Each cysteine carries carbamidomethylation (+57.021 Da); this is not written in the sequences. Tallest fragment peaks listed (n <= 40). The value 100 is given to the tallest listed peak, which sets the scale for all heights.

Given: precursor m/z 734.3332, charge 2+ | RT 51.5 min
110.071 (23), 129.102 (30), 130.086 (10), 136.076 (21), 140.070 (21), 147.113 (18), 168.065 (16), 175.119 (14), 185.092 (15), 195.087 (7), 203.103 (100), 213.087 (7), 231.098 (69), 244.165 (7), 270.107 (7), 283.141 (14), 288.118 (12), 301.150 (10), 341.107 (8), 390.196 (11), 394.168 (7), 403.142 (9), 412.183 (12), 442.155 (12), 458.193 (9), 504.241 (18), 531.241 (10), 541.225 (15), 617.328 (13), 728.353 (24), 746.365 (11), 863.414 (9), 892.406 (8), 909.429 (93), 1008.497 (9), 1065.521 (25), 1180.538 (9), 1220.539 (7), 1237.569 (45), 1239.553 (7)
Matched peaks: 129.102 y1-H2O; 130.086 y1-NH3; 136.076 immonium Y; 147.113 y1; 203.103 a2; 213.087 b2-H2O; 231.098 b2; 270.107 b3-H2O; 288.118 b3; 390.196 y3; 403.142 b4; 442.155 b5-H2O; 504.241 y4; 541.225 b6-H2O; 617.328 y5; 728.353 y6-H2O; 746.365 y6; 892.406 y7-NH3; 909.429 y7; 1008.497 y8; 1065.521 y9; 1180.538 y10; 1220.539 y11-NH3; 1237.569 y11
Best match: TEGDGVYT(fo)LNNEK (probable, 90%)
Modified residues: formylation on T8; Calculated monoisotopic mass: 1466.6525 Da; Bond coverage: 10 of 12; From protein: Haptoglobin (HP, P00738); Position in protein: 119-131; Organism: Homo sapiens; Observed mass: 1466.652 Da; Order not fixed by the main ion series: T1-E2, N11-E12

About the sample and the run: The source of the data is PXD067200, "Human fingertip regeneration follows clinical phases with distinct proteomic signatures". The specimen is from Homo sapiens. Human fingertip amputations were treated with a silicone finger cap with a reservoir from which wound fluid was collected at regular intervals during regeneration. Wound fluid proteomes were profiled by gel-based LC-MS/MS to characterize four clinically defined regeneration phases (coagulation, hypergranulation, proliferation, epithelialization). Each wound fluid sample was separated on a gel and cut into several regions that were measured separately. Experimental condition: material: wound fluid; clinical group: fingertip amputation wound; treatment: silicone finger cap. Cleavage enzyme: trypsin. The measurements were made on Q Exactive HF.